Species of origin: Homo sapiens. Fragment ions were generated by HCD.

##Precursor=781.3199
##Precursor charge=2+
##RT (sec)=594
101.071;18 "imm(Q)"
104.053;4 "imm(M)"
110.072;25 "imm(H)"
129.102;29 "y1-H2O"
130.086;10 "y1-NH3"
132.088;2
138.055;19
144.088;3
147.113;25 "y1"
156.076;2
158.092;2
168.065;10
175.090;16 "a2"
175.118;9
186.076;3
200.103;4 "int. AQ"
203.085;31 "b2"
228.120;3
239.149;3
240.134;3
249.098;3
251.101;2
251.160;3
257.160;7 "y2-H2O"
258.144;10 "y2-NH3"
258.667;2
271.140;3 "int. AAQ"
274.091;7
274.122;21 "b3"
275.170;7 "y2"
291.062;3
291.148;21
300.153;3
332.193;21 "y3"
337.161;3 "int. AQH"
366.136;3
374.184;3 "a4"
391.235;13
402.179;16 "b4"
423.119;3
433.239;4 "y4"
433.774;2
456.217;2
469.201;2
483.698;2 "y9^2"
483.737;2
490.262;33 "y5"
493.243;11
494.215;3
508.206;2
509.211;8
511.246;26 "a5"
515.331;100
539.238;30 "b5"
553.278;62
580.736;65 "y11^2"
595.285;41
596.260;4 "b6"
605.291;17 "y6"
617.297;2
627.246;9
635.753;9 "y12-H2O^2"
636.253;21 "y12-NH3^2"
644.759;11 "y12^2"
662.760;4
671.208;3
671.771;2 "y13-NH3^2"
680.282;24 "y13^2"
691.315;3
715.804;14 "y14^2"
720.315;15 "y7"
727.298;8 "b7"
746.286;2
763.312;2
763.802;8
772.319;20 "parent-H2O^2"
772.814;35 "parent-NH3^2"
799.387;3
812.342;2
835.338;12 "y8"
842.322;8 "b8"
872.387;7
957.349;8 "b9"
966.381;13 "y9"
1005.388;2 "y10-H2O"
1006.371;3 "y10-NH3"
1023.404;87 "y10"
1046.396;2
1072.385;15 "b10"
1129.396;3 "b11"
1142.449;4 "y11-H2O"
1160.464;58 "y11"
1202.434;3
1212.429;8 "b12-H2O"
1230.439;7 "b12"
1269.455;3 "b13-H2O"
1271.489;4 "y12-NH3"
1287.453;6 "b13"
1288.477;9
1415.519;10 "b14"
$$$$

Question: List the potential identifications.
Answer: MAAQHGMDDDGTGQK
ID confidence: probable, 90%

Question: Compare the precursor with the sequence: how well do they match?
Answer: Error -2.8 ppm vs. calculated m/z 781.3221.

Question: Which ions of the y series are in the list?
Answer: y1, y2, y3, y4, y5, y6, y7, y8, y9, y10, y11, y12, y13 and y14.

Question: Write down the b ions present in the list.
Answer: b2, b3, b4, b5, b6, b7, b8, b9, b10, b11, b12, b13 and b14.